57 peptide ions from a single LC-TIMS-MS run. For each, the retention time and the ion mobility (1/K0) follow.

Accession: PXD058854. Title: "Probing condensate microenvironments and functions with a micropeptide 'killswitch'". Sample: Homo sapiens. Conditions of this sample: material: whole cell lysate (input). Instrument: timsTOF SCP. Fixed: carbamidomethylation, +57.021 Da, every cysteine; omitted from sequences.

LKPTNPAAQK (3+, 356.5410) RT 11.7 min; 1/K0 = 0.688
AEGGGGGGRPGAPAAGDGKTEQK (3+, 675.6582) RT 10.9 min; 1/K0 = 0.956
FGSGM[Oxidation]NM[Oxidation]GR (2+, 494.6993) RT 19.7 min; 1/K0 = 0.794
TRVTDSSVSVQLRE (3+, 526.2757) RT 23.8 min; 1/K0 = 0.825
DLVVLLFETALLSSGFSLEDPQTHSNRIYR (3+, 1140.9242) RT 64.3 min; 1/K0 = 1.217
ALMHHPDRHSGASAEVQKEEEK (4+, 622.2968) RT 11.4 min; 1/K0 = 0.905
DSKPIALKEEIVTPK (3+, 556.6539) RT 28.2 min; 1/K0 = 0.888
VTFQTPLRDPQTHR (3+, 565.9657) RT 24.7 min; 1/K0 = 0.829
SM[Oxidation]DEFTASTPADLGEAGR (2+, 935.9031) RT 31.1 min; 1/K0 = 1.084
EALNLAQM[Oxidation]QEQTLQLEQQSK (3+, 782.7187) RT 44.2 min; 1/K0 = 0.986
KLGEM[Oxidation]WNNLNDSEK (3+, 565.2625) RT 29.8 min; 1/K0 = 0.796
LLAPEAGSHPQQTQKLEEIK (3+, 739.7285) RT 24.9 min; 1/K0 = 1.011
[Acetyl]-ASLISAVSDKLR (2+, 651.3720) RT 59.7 min; 1/K0 = 1.012
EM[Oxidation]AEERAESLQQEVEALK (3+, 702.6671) RT 36.2 min; 1/K0 = 0.924
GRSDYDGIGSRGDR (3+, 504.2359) RT 12.2 min; 1/K0 = 0.820
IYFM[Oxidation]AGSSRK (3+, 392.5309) RT 22.8 min; 1/K0 = 0.705
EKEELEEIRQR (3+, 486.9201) RT 15.1 min; 1/K0 = 0.760
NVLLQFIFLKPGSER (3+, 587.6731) RT 55.5 min; 1/K0 = 0.872
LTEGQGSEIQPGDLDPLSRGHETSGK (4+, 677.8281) RT 32.3 min; 1/K0 = 0.938
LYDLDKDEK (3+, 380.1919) RT 17.3 min; 1/K0 = 0.701
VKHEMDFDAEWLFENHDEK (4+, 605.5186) RT 41.1 min; 1/K0 = 0.887
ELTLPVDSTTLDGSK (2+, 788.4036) RT 39.4 min; 1/K0 = 1.023
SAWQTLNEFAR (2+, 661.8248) RT 40.5 min; 1/K0 = 0.937
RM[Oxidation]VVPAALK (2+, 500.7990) RT 18.5 min; 1/K0 = 0.912
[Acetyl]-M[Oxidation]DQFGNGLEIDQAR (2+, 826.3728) RT 39.0 min; 1/K0 = 1.055
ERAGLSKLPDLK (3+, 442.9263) RT 24.4 min; 1/K0 = 0.781
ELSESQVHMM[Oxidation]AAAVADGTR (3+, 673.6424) RT 37.6 min; 1/K0 = 0.884
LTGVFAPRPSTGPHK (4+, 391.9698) RT 21.1 min; 1/K0 = 0.730
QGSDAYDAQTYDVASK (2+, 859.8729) RT 21.1 min; 1/K0 = 1.061
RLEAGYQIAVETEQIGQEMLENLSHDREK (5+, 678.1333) RT 60.7 min; 1/K0 = 0.885
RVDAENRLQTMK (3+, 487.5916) RT 15.2 min; 1/K0 = 0.790
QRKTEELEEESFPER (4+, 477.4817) RT 20.0 min; 1/K0 = 0.798
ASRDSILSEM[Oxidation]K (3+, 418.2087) RT 24.8 min; 1/K0 = 0.705
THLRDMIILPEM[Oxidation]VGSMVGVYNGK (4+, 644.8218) RT 50.1 min; 1/K0 = 0.946
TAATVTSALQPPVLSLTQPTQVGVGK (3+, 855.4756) RT 49.9 min; 1/K0 = 0.969
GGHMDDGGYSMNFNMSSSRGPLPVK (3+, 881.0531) RT 36.5 min; 1/K0 = 1.031
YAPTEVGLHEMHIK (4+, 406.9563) RT 28.4 min; 1/K0 = 0.730
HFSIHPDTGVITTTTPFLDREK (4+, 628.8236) RT 38.7 min; 1/K0 = 0.964
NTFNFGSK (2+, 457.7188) RT 22.9 min; 1/K0 = 0.785
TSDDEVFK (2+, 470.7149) RT 17.5 min; 1/K0 = 0.803
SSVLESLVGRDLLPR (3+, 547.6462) RT 49.6 min; 1/K0 = 0.803
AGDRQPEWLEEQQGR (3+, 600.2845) RT 23.3 min; 1/K0 = 0.776
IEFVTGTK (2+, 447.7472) RT 24.8 min; 1/K0 = 0.782
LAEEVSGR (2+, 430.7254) RT 14.4 min; 1/K0 = 0.777
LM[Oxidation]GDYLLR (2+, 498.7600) RT 37.7 min; 1/K0 = 0.823
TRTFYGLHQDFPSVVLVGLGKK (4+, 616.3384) RT 44.4 min; 1/K0 = 0.912
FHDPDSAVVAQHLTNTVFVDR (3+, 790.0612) RT 39.3 min; 1/K0 = 1.003
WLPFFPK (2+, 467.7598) RT 50.6 min; 1/K0 = 0.793
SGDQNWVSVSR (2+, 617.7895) RT 23.7 min; 1/K0 = 0.880
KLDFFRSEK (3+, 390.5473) RT 23.7 min; 1/K0 = 0.700
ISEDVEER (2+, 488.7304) RT 13.4 min; 1/K0 = 0.818
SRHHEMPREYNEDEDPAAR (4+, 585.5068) RT 12.5 min; 1/K0 = 0.844
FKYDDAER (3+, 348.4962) RT 13.7 min; 1/K0 = 0.671
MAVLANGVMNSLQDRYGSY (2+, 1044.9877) RT 46.0 min; 1/K0 = 1.181
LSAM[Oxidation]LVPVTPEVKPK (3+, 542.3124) RT 34.1 min; 1/K0 = 0.856
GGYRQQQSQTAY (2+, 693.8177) RT 12.9 min; 1/K0 = 0.939
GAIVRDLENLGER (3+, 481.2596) RT 33.6 min; 1/K0 = 0.765